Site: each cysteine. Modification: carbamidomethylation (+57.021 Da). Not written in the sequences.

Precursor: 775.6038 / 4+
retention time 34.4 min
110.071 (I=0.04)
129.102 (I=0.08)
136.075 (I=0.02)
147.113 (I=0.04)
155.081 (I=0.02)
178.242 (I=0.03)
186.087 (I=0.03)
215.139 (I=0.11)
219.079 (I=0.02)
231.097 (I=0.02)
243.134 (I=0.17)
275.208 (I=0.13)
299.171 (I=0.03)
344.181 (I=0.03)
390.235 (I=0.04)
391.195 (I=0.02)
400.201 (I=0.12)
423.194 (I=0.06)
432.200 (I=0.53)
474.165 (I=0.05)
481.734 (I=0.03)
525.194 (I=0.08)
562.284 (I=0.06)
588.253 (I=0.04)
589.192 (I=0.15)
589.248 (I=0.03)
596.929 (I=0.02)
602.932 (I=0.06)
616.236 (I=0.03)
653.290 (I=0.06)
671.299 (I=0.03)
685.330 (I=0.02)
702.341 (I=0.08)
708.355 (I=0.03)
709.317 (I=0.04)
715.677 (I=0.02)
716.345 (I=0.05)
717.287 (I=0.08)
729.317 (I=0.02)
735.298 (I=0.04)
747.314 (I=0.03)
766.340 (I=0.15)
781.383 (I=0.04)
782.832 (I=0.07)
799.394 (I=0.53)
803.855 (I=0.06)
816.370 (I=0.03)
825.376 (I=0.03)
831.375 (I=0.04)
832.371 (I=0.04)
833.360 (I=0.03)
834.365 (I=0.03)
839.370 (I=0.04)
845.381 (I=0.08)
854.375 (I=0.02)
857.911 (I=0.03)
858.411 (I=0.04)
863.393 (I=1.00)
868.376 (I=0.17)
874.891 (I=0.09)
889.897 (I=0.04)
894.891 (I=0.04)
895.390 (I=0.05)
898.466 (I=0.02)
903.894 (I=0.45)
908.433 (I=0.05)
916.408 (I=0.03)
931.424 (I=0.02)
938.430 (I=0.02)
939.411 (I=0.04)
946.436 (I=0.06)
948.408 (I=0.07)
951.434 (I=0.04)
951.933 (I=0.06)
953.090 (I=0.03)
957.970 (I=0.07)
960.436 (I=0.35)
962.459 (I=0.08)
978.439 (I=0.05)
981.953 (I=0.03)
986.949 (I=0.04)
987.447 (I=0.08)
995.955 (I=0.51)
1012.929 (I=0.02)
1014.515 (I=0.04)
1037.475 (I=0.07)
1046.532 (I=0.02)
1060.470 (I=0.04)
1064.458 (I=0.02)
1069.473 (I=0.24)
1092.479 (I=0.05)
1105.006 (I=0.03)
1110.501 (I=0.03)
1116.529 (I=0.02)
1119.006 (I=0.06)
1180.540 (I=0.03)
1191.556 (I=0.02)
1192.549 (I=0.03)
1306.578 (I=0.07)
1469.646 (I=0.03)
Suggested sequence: IETEDKDFNVDYHEAIAM[+15.9949]VPGM[+15.9949]GDDKK (confident)
Mods: oxidation on M18 and oxidation on M22
Formula: C132H203N33O49S2
Calculated monoisotopic mass: 3098.3849 Da
Precursor error: +0.4 ppm
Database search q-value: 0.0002
Source protein: Protein GrpE (grpE, A0A1P8JL45)
Species: Prevotella intermedia
Neutral mass: 3098.386 Da
Ion assignments: 110.071 -> imm H, 129.102 -> y(1)-H2O, 136.075 -> imm Y, 147.113 -> y(1), 155.081 -> int. PG, 215.139 -> a(2), 219.079 -> int. AM[+15.9949], 231.097 -> int. ET, 243.134 -> b(2), 275.208 -> y(2), 344.181 -> b(3), 390.235 -> y(3), 391.195 -> int. KDF, 400.201 -> y(8)-CH4SO++, 423.194 -> y(8)-H2O++, 432.200 -> y(8)++, 474.165 -> int. PGM[+15.9949]GD, 481.734 -> y(9)++, 562.284 -> y(5), 588.253 -> b(5), 589.192 -> int. PGM[+15.9949]GDD, 602.932 -> b(15)+++, 702.341 -> y(7)-CH4SO, 709.317 -> y(6), 716.345 -> b(6), 766.340 -> y(7), 799.394 -> y(8)-CH4SO, 803.855 -> b(13)++, 831.375 -> b(7), 845.381 -> y(8)-H2O, 863.393 -> y(8), 868.376 -> b(14)++, 894.891 -> b(15)-H2O++, 895.390 -> b(15)-H2O++ iso1, 898.466 -> y(9)-CH4SO, 903.894 -> b(15)++, 951.434 -> b(16)-H2O++, 951.933 -> b(16)-H2O++ iso1, 953.090 -> y(25)+++, 960.436 -> b(16)++, 962.459 -> y(9), 978.439 -> b(8), 986.949 -> b(17)-H2O++, 987.447 -> b(17)-NH3++, 995.955 -> b(17)++, 1060.470 -> b(18)-H2O++, 1069.473 -> b(18)++, 1092.479 -> b(9), 1110.501 -> b(19)-NH3++, 1116.529 -> y(11)-CH4SO, 1119.006 -> b(19)++, 1180.540 -> y(11), 1191.556 -> b(10), 1192.549 -> b(10) iso1, 1306.578 -> b(11), 1469.646 -> b(12)

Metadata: The origin of the sample is Prevotella intermedia ATCC 25611 = DSM 20706. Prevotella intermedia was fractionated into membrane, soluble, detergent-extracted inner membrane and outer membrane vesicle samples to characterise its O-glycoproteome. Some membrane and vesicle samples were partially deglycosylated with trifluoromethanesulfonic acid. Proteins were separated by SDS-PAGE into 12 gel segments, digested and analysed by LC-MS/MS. Recorded for this sample: strain: ATCC 25611. enzyme=trypsin. Measured on Orbitrap Fusion Lumos (HCD).